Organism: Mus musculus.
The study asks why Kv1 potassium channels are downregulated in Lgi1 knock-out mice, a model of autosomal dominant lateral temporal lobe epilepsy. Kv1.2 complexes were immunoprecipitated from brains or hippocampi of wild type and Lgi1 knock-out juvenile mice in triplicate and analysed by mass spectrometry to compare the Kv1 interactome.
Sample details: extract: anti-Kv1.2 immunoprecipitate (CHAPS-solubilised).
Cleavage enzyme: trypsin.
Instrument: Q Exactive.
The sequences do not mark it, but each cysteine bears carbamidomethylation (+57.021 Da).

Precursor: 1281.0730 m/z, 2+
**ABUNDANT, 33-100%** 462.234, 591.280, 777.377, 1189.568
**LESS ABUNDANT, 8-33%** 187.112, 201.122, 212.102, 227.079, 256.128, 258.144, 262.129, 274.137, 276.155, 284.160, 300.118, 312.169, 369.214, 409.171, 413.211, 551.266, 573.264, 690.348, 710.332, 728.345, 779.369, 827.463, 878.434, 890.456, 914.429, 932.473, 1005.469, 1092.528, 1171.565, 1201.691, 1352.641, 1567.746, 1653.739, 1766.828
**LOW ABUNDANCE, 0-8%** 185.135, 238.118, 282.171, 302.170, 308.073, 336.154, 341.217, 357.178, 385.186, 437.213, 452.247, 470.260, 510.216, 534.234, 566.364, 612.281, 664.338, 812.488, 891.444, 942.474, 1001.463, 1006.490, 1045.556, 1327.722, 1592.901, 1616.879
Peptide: SVSLTCM(+15.99)IN(-17.03)GFYPSDISVEWEK (0.70)
Observed mass: 2560.131 Da
Peak labels:
276.155  y2
462.234  y3
591.280  y4
690.348  y5
777.377  y6
890.456  y7
1005.469  y8
1092.528  y9
1189.568  y10
1352.641  y11
1653.739  y14
1766.828  y15
274.137  b3
258.144  y2-18
573.264  y4-18
1171.565  y10-18
256.128  b3-18
369.214  b4-18
470.260  b5-18
201.122  internal SL
284.160  internal SLT-18
300.118  internal PSD
302.170  internal SLT
308.073  internal CM(+15.99)